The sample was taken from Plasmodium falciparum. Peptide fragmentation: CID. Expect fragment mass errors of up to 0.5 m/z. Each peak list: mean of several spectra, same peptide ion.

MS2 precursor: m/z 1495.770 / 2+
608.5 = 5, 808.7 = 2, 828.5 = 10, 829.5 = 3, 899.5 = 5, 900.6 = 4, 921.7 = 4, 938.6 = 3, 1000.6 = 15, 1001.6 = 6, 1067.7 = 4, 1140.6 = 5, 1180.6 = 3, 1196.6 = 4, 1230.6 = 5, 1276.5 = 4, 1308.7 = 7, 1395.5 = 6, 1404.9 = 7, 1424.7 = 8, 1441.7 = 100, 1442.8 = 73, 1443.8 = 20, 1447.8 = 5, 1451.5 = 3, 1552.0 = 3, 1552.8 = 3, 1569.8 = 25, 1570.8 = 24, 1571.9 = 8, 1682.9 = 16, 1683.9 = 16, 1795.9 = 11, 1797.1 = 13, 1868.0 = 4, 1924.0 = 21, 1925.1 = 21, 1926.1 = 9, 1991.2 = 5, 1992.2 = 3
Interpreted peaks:
608.5 y5
828.5 y7
899.5 y8
1000.6 y9
1230.6 y11
1441.7 y13
1569.8 y14
1682.9 y15
1795.9 y16
1924.0 y18
938.6 b9
1067.7 b10
1308.7 b13
1991.2 b19
1424.7 y13-NH3
1552.8 y14-NH3
1180.6 y22-H2O++
1451.5 y27-H2O++
808.7 b8-NH3
921.7 b9-NH3
1404.9 b14-NH3
829.5 y7 isotope
900.6 y8 isotope
1001.6 y9 isotope
1442.8 y13 isotope
1570.8 y14 isotope
1683.9 y15 isotope
1797.1 y16 isotope
1925.1 y18 isotope
1992.2 b19 isotope
First choice: ALQENGVLLEGALLKPNMVTAGYEC[+57.0215]TAK (prob. 90%)
Modifications: carbamidomethylation on C25 | Calculated mass: 2989.5253 Da | Share of listed intensity explained: 86% | Bonds covered: 11 of 27 | Protein: Fructose-bisphosphate aldolase (FBPA, Q7KQL9) | Location: 223-250 | Protein's organism: Plasmodium falciparum